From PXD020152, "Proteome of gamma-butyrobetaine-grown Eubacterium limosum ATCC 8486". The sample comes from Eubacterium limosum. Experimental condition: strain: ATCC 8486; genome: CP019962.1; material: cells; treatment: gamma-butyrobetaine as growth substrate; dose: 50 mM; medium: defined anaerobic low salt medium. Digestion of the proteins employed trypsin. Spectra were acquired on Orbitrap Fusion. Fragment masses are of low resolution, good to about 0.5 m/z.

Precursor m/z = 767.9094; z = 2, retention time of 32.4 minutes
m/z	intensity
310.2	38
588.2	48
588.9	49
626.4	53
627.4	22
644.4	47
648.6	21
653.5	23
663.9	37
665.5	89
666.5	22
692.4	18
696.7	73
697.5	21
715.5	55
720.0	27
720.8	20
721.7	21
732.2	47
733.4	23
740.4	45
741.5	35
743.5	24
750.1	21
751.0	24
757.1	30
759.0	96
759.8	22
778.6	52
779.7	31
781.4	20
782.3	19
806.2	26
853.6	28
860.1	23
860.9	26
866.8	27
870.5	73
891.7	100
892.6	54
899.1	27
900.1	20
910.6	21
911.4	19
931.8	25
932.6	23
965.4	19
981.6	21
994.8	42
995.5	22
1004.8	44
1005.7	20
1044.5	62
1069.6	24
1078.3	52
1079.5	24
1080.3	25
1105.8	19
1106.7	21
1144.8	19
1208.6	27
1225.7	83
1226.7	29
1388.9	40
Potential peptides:
1. DANETIILNQLYK: confident, 99%
Elemental formula: C68H111N17O23
Error: +0.2 ppm
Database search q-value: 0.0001
Source protein: DNA gyrase subunit A (gyrA, A0AAC9QRL4)
Residues: 312-324
Protein's organism: Eubacterium limosum
Observed mass: 1533.804 Da
Peak annotations: 891.7 -> y7 | 759.0 -> precursor-H2O++ | 665.5 -> y5 | 1225.7 -> b11 | 870.5 -> b8 | 892.6 -> y7 isotope | 626.4 -> b6-H2O | 778.6 -> y6 | 644.4 -> b6 | 740.4 -> b7-NH3 | 1004.8 -> y8 | 1388.9 -> b12 | 310.2 -> y2 | 779.7 -> y6 isotope | 1226.7 -> b11 isotope | 853.6 -> b8-NH3 | 666.5 -> y5 isotope | 627.4 -> b6-H2O isotope | 1005.7 -> y8 isotope | 1105.8 -> y9